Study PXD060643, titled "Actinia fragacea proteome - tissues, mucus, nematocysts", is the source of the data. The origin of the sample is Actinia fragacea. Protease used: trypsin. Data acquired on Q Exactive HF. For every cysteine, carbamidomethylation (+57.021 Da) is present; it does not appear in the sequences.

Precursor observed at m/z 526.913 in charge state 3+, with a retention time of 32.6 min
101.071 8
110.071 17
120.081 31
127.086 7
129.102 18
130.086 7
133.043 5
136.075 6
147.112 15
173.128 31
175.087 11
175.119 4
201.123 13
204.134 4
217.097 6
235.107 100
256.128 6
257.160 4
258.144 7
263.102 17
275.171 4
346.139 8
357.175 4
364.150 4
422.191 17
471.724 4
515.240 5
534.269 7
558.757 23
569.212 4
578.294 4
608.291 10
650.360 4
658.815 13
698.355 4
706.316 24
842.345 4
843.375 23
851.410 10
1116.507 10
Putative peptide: DFTVSSVHGDMQQK [0.99]
PTMs: none
Molecular formula: C66H103N19O24S
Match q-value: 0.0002
Residues whose order the peaks leave open: D1-F2, G9-D10, M11-Q12
Peak identities:
y1+	147.112
y2+	275.171
y4+	534.269
y6+	706.316
y7+	843.375
y7++	422.191
y8++	471.724
y9++	515.240
y10+	1116.507
y10++	558.757
y11++	608.291
y12++	658.815
b2+	263.102
b3+	364.150
y1-H2O+	129.102
y1-NH3+	130.086
y2-H2O+	257.160
y2-NH3+	258.144
b3-H2O+	346.139
a2+	235.107
TV-CO internal	173.128
TV internal	201.123
imm. Q	101.071
imm. H	110.071
imm. F	120.081